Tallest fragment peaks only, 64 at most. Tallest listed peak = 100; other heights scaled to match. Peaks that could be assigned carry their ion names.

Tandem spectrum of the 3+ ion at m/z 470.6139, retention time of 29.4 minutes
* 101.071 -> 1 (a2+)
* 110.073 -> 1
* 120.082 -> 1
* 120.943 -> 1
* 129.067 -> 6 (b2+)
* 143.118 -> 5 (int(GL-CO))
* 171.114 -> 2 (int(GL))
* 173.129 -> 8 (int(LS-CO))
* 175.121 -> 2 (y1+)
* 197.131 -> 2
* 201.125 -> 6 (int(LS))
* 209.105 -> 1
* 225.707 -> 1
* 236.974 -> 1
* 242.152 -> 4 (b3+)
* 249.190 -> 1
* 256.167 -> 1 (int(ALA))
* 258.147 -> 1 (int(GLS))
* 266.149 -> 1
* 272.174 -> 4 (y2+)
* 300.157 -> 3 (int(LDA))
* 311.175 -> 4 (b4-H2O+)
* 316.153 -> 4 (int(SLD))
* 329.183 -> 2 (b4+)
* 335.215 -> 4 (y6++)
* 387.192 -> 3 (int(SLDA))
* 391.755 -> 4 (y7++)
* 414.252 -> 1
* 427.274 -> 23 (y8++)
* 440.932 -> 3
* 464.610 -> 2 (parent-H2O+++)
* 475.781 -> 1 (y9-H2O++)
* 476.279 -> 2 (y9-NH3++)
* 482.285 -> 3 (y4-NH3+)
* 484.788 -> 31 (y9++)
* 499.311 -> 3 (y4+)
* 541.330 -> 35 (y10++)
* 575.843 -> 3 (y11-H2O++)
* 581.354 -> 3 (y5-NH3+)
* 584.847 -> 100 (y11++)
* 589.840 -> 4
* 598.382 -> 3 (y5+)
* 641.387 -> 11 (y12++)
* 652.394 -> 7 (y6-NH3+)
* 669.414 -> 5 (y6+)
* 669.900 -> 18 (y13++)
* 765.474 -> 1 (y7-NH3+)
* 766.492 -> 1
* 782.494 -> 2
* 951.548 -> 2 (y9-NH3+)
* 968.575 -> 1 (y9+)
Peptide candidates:
1. AGLSLDALAVARPR	99%
Monoisotopic mass: 1408.8150 Da | Error: +3.4 ppm | Share of listed intensity explained: 93% | Bonds covered: 12 of 13 | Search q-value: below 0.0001 | Source protein: Carbonate dehydratase (C3Y92_15405, A0A4P6HMV4) | Neutral mass: 1408.820 Da

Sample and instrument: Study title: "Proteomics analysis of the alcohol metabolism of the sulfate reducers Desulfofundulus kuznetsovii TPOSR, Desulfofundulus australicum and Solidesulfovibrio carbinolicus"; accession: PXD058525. Experimental condition: material: cells; genotype: wild type; treatment: electron donor: methanol; dose: 20 mM; medium: sulfate basal medium with cobalt and vitamin B12; time: mid-exponential phase. Protease: trypsin. The instrument in this experiment was Orbitrap Exploris 480; ions were fragmented by HCD.